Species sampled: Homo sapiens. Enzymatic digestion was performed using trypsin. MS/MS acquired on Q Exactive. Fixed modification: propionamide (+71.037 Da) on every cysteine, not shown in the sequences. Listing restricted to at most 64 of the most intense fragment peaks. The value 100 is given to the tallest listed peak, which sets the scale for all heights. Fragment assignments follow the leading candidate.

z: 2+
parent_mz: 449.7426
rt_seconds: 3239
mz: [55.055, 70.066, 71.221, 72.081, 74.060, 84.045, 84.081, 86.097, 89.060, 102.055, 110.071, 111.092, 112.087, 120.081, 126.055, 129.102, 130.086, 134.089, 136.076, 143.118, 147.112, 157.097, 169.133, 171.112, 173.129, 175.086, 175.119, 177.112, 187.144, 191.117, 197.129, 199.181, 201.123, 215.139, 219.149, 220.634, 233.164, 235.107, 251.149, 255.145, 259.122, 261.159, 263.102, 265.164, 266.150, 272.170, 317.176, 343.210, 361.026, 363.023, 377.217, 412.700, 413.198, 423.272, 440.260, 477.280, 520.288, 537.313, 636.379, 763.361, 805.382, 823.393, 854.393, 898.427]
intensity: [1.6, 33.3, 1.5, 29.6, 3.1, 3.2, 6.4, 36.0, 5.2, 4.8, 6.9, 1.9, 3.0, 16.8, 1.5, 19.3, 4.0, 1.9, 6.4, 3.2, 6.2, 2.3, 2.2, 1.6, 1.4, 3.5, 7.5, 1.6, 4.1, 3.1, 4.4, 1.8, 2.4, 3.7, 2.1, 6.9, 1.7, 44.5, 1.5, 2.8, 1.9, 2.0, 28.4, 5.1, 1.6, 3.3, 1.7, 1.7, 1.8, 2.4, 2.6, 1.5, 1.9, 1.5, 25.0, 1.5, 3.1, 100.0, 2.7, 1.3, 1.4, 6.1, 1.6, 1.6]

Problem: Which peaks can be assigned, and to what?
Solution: 175.119 y1 +R; 272.170 y2 +P; 343.210 y3 +A; 440.260 y4 +P; 220.634 y4^2; 537.313 y5 +P; 636.379 y6 +V; 263.102 b2 +DF; 255.145 y2-17; 520.288 y5-17; 235.107 a2; 169.133 VP-28 internal; 197.129 VP internal; 266.150 PPA internal; 70.066 imm. P; 72.081 imm. V; 112.087 imm. R-17; 120.081 imm. F

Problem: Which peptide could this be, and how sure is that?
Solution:
#1 DFVPPAPR (prob. 0.99)

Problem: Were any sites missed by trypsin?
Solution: Zero.

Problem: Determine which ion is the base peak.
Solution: m/z 537.313 is assigned as y5, that is, the last 5 residues (PPAPR), charge 1+.

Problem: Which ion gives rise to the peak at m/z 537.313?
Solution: That peak, m/z 537.313, is y5: the last 5 residues (PPAPR), charge 1+.